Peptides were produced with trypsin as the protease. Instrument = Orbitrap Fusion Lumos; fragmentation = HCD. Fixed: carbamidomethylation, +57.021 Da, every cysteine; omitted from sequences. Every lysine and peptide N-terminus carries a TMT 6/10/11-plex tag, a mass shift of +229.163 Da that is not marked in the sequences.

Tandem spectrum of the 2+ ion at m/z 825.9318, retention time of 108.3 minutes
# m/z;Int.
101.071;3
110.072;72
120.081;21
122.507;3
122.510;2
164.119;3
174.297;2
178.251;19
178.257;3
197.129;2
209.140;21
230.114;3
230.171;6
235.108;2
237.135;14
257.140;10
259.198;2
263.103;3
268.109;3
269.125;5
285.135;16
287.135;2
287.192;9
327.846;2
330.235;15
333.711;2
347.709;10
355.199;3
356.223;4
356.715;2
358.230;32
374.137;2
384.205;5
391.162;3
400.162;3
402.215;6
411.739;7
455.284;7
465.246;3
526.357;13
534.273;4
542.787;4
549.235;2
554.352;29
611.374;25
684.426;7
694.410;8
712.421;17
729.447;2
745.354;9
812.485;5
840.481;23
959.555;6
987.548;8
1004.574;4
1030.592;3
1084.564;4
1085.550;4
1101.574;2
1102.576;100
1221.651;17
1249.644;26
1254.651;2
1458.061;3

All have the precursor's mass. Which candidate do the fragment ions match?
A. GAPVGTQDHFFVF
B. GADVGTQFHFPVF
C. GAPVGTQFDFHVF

Answer: C
Matched b and y ions stand at 7 for A, 2 for B and 11 for C.

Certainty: confident, 99%
Interpreted peaks: imm Q = 101.07 | imm H = 110.07 | imm F = 120.08 | internal-PV = 197.13 | internal-HV-CO = 209.14 | internal-TQ = 230.11 | whole tag = 230.17 | internal-FD-CO = 235.11 | internal-HV = 237.14 | internal-FH-CO = 257.14 | a1 = 259.20 | internal-FD = 263.10 | internal-GTQ-H2O = 269.13 | internal-FH = 285.14 | internal-GTQ = 287.14 | b1 = 287.19 | a2 = 330.24 | internal-PVGT = 355.20 | b2 = 358.23 | y3-H2O = 384.21 | internal-QFD = 391.16 | internal-DFH = 400.16 | y3 = 402.22 | b3 = 455.28 | a4 = 526.36 | b4 = 554.35 | b5 = 611.37 | a6 = 684.43 | b6-H2O = 694.41 | b6 = 712.42 | a7 = 812.49 | b7 = 840.48 | a8 = 959.56 | b8 = 987.55 | b9-H2O = 1084.56 | b9-NH3 = 1085.55 | b9 = 1102.58 | a10 = 1221.65 | b10 = 1249.64